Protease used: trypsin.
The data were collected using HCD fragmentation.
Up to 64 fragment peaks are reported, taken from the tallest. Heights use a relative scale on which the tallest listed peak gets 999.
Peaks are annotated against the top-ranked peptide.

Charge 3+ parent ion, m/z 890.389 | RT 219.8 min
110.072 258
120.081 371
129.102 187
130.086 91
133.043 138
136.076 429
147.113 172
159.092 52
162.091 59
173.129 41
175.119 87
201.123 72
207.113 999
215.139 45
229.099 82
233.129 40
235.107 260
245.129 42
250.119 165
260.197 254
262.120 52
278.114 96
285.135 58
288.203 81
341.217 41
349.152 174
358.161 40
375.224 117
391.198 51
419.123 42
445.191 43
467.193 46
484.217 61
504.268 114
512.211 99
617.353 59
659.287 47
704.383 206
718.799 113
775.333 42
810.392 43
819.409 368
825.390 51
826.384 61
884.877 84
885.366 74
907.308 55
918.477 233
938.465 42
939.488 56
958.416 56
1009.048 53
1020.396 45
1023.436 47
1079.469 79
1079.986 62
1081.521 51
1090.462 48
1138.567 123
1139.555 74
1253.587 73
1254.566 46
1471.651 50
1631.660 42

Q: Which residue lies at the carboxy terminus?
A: It is lysine (K).

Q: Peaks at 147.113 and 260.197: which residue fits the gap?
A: The peaks are 113.084 apart, matching leucine or isoleucine (L/I) with residue mass 113.084.

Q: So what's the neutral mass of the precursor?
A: M = (m/z − 1.00728) × 3 = 2668.145 Da.

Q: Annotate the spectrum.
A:
  147.113 y1 +K
  260.197 y2 +L
  375.224 y3 +D
  504.268 y4 +E
  617.353 y5 +I
  704.383 y6 +S
  819.409 y7 +D
  918.477 y8 +V
  1081.521 y9 +Y
  1138.567 y10 +G
  1253.587 y11 +D
  1471.651 y13 +SM
  1631.660 y14 +C(+57.02)
  884.877 y15²⁺ +H
  958.416 y16²⁺ +F
  1079.469 y18²⁺ +IE
  235.107 b2 +SF
  349.152 b3 +N
  512.211 b4 +Y
  129.102 y1-H2O
  130.086 y1-NH3
  207.113 a2
  484.217 a4
  173.129 internal-SI-CO
  201.123 internal-SI
  250.119 internal-NY-CO
  262.120 internal-FN
  278.114 internal-NY
  285.135 internal-FH
  358.161 internal-IED
  391.198 internal-NYI
  445.191 internal-DSIE
  110.072 imm. H
  120.081 imm. F
  133.043 imm. C(cam)
  136.076 imm. Y

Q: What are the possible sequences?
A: SFNYIEFHC(+57.02)SMDGYVDSIEDLK (99%)

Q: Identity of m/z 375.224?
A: mz=375.224; ion=y3; description=the last 3 residues (DLK), charge 1+

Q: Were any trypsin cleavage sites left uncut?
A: It has none.